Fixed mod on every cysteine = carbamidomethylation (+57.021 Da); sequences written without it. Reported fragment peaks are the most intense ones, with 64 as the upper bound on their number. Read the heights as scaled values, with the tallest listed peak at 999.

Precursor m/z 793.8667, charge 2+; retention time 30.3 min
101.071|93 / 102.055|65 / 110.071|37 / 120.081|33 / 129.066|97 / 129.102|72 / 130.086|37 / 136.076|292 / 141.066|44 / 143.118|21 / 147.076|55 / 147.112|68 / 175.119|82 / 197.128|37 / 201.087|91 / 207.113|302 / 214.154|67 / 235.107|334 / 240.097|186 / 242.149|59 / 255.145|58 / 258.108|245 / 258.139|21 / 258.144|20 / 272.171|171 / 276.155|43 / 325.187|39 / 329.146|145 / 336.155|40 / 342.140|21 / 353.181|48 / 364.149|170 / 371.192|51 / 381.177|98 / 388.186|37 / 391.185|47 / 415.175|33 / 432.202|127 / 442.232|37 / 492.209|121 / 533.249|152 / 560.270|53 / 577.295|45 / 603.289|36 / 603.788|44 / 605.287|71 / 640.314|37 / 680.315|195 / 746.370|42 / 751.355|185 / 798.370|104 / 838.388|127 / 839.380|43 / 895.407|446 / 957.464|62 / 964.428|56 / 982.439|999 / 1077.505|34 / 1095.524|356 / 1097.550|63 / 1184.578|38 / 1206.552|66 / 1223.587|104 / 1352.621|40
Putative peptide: YAEQLSGSAFTCPR (99%)
Cleavages seen: 12 of 13
Fragment assignments:
  101.071 immonium Q
  102.055 immonium E
  120.081 immonium F
  136.076 immonium Y
  175.119 y_1
  201.087 internal AE
  207.113 a_2
  214.154 internal QL-CO
  235.107 b_2
  240.097 internal EQ-H2O
  242.149 internal QL
  255.145 y_2-NH3
  258.108 internal EQ
  258.144 internal LSG
  272.171 y_2
  329.146 internal AEQ
  336.155 a_3
  353.181 internal EQL-H2O
  364.149 b_3
  371.192 internal EQL
  415.175 y_3-NH3
  432.202 y_3
  442.232 internal AEQL
  492.209 b_4
  533.249 y_4
  577.295 a_5
  603.289 y_11-H2O^2+
  603.788 y_11-H2O^2+ isotope
  605.287 b_5
  680.315 y_5
  751.355 y_6
  838.388 y_7
  895.407 y_8
  964.428 y_9-H2O
  982.439 y_9
  1077.505 y_10-H2O
  1095.524 y_10
  1206.552 y_11-NH3
  1223.587 y_11
  1352.621 y_12

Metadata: Organism: Homo sapiens. Recorded for this sample: run type: fraction series; strain: MHCC97H; material: cells; health: hepatocellular carcinoma; method: Q Exactive, data-dependent LC-MS/MS. The fragmentation method was HCD.